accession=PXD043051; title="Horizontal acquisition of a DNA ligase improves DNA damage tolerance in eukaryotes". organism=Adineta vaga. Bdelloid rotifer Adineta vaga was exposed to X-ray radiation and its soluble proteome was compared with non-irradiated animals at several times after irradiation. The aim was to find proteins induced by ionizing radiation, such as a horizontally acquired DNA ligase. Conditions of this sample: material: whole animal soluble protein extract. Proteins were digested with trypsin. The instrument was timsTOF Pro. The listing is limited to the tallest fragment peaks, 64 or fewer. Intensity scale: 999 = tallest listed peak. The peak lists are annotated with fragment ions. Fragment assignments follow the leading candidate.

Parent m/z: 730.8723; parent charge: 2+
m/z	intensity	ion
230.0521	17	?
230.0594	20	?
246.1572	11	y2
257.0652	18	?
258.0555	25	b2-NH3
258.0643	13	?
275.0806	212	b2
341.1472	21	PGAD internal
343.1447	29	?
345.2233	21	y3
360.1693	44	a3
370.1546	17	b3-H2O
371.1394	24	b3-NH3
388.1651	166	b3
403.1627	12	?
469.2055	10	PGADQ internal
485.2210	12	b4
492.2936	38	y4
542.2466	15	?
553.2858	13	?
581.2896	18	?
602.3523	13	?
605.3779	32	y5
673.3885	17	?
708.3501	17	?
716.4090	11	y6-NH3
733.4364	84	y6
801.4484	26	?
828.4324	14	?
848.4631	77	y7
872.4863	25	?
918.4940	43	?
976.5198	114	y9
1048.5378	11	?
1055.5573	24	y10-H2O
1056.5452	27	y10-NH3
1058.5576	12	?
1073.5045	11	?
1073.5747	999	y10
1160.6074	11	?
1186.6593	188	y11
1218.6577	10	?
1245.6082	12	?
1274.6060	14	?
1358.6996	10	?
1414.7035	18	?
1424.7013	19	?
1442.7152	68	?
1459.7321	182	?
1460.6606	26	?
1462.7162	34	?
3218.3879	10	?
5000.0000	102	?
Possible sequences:
* C(+57.02)NLPGADQLFVAR: 99%
Modified residues: carbamidomethylation on C1
Chemical formula: C63H101N19O19S
Calculated monoisotopic mass: 1459.7242 Da
Explained intensity: 71%
Precursor neutral mass: 1459.730 Da
Order not fixed by the main ion series: C1-N2, G5-A6, A12-R13